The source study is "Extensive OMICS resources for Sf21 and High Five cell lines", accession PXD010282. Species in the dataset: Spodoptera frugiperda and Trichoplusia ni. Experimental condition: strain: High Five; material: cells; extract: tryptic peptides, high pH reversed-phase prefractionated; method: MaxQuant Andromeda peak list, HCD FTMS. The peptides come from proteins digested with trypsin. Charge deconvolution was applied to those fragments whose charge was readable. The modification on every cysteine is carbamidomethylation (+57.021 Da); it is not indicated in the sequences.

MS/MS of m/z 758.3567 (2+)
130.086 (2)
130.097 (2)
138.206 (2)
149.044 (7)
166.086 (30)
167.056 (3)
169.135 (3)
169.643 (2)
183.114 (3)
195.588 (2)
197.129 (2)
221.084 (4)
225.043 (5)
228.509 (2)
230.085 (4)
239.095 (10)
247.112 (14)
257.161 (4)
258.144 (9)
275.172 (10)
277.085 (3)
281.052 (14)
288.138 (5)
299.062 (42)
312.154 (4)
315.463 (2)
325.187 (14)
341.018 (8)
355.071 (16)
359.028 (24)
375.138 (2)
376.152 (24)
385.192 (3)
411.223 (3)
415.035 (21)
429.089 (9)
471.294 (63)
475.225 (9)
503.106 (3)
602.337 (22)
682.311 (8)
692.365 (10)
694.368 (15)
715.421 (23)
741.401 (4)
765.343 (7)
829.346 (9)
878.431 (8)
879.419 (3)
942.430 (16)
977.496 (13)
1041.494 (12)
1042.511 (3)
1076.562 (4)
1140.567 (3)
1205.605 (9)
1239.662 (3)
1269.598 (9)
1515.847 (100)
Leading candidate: VM[Oxidation]EVVIM[Oxidation]YDQEK
Certainty: high, 95%
Runners-up: none found
Molecular formula: C65H106N14O23S2
Calculated mass: 1514.6997 Da
Mass error: -0.5 ppm
Matched intensity: 24%
Bond coverage: 6 of 11
Neutral mass: 1514.699 Da
Order not shown by the fragments: V1-M2, Y8-K12
Annotated peaks: 130.086 = y1-NH3, 183.114 = b2-CH4SO, 247.112 = b2, 258.144 = y2-H2O, 376.152 = b3, 411.223 = b4-CH4SO, 475.225 = b4, 682.311 = y5, 765.343 = y6-CH4SO, 829.346 = y6, 878.431 = y7-CH4SO, 942.430 = y7, 977.496 = y8-CH4SO, 1041.494 = y8, 1076.562 = y9-CH4SO, 1140.567 = y9, 1205.605 = y10-CH4SO, 1269.598 = y10